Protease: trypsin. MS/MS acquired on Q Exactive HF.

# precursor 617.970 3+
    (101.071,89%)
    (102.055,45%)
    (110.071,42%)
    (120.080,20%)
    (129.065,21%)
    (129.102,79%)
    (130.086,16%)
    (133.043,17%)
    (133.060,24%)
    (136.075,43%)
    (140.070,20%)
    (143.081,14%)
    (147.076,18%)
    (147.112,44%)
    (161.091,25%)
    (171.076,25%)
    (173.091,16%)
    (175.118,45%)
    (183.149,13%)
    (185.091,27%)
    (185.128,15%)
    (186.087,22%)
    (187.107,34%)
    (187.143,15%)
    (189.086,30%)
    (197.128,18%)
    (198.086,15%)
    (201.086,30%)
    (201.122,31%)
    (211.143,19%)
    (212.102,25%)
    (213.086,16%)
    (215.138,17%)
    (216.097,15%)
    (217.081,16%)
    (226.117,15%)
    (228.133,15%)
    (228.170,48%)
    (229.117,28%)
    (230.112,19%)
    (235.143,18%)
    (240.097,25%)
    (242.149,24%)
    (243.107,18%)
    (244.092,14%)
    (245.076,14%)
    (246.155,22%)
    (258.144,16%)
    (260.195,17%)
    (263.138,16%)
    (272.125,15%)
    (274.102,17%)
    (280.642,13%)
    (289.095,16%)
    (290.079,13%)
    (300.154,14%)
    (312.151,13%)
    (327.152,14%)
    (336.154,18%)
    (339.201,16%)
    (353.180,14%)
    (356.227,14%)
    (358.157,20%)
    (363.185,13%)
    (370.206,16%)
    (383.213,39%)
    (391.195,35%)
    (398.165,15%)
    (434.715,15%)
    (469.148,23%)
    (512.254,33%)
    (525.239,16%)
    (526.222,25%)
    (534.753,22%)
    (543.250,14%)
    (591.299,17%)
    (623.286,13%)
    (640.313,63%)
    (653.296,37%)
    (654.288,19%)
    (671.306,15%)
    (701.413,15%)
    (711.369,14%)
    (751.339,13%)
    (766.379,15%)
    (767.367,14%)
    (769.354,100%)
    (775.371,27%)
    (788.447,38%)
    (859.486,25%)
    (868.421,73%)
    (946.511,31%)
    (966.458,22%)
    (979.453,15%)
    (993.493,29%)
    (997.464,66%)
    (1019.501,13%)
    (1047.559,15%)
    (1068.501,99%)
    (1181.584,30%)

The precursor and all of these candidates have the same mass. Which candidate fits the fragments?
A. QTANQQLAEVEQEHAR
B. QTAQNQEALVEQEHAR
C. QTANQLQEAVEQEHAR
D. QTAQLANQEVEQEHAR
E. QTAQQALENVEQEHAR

Option A: QTANQQLAEVEQEHAR. b and y ions matched in the spectrum: 16 for A, 13 for B, 12 for C, 10 for D and 9 for E.

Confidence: 0.99
Identified fragments: 101.07 a1 | 102.06 immonium E | 110.07 immonium H | 173.09 internal TA | 175.12 y1 | 185.13 internal LA | 186.09 internal AN | 201.09 internal AE | 201.12 internal EV-CO | 212.10 b2-H2O | 213.09 b2-NH3 | 229.12 internal EV | 230.11 b2 | 242.15 internal QL | 243.11 internal NQ | 246.16 y2 | 300.15 internal AEV | 358.16 internal EVE | 370.21 internal QQL | 383.21 y3 | 398.17 b4-NH3 | 434.72 y7++ | 512.25 y4 | 525.24 b5-H2O | 526.22 b5-NH3 | 534.75 y9++ | 543.25 b5 | 591.30 y10++ | 623.29 y5-NH3 | 640.31 y5 | 653.30 b6-H2O | 671.31 b6 | 751.34 y6-H2O | 766.38 b7-H2O | 767.37 b7-NH3 | 769.35 y6 | 868.42 y7 | 966.46 b9-H2O | 979.45 y8-H2O | 997.46 y8 | 1068.50 y9 | 1181.58 y10